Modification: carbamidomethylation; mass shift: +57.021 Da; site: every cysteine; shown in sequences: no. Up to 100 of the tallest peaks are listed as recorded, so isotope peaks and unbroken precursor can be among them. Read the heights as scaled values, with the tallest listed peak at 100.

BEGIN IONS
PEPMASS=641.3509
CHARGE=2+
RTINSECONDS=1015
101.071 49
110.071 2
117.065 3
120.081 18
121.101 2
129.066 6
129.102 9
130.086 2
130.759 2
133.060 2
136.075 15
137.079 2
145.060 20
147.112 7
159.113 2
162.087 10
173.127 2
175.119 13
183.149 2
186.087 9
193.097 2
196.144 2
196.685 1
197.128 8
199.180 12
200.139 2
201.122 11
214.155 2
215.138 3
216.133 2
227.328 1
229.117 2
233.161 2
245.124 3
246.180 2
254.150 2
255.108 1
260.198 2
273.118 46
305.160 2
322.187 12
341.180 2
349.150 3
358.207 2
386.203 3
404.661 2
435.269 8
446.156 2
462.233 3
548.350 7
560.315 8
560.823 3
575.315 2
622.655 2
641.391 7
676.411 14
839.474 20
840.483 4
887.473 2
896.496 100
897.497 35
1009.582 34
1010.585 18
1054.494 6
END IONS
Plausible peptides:
  SGQIGYQLLFR | almost certain
Modified residues: none | Precursor mass error: -0.4 ppm | Matched intensity: 76% | Bond coverage: 9 of 10 | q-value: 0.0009 | Source protein: Probable malate dehydrogenase 2, mitochondrial (mdhB, Q54D04) | Residues: 33-43 | Observed mass: 1280.687 Da | Specificity: one end was not made by the enzyme
Peak identities: {"101.071": "imm. Q", "117.065": "a2+", "120.081": "imm. F", "136.075": "imm. Y", "137.079": "imm. Y M+1", "145.060": "b2+", "175.119": "y1+", "186.087": "int(GQ)", "245.124": "a3+", "255.108": "b3-H2O+", "273.118": "b3+", "305.160": "y2-NH3+", "322.187": "y2+", "349.150": "int(GYQ)", "358.207": "a4+", "386.203": "b4+", "435.269": "y3+", "462.233": "int(QIGY)", "548.350": "y4+", "676.411": "y5+", "839.474": "y6+", "840.483": "y6+ M+1", "896.496": "y7+", "897.497": "y7+ M+1", "1009.582": "y8+", "1010.585": "y8+ M+1"}

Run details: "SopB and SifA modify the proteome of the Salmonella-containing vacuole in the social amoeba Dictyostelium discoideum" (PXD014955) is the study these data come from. The study's record names Dictyostelium discoideum and Salmonella enterica subsp. enterica serovar Typhimurium str. 14028S. Vacuole-enriched fractions run on NuPAGE 4-12% gel, each lane cut into 10 slices, reduced, alkylated, in-gel trypsin digestion, C18 desalting; nano-LC (EASY-nLC 1000, 15 cm C18, 30 min gradient) on Q Exactive Plus, DDA top-10 HCD. The sample: fraction: gel slice 7. Digestion protease: trypsin. Fragmentation = HCD.